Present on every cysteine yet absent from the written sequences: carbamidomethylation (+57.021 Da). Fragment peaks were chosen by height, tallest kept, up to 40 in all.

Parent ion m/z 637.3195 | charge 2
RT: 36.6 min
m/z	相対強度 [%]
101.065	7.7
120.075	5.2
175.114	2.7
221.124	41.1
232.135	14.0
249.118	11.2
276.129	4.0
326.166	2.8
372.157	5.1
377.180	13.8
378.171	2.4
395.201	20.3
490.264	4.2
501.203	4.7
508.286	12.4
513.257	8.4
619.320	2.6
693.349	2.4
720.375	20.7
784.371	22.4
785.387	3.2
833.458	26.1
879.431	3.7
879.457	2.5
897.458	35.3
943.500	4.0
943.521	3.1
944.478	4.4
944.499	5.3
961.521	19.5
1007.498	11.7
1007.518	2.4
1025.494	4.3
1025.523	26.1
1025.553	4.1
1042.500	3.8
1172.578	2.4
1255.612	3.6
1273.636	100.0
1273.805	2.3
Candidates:
* TFQLM[+15.9949]ELYGR | 0.99
Modified residues: oxidation on M5
Theoretical neutral mass: 1272.6173 Da
Share of listed intensity explained: 40%
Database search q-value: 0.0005
Measured neutral mass: 1272.624 Da
Order not fixed by the main ion series: M5-E6, G9-R10
Assigned peaks:
ion	m/z
a2	221.124
b3	377.180
y3-NH3	378.171
y3	395.201
b4	490.264
y4	508.286
y8++	513.257
y5-H2O	619.320
y6	784.371
b7	879.431
y7	897.458
y8-H2O	1007.498
y8	1025.494
b8	1042.500
y9	1172.578

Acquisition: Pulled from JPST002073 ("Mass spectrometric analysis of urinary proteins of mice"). The biological material was derived from Mus musculus. Conditions of this sample: material: urine. Digestion of the proteins employed trypsin. MS used: TripleTOF 5600.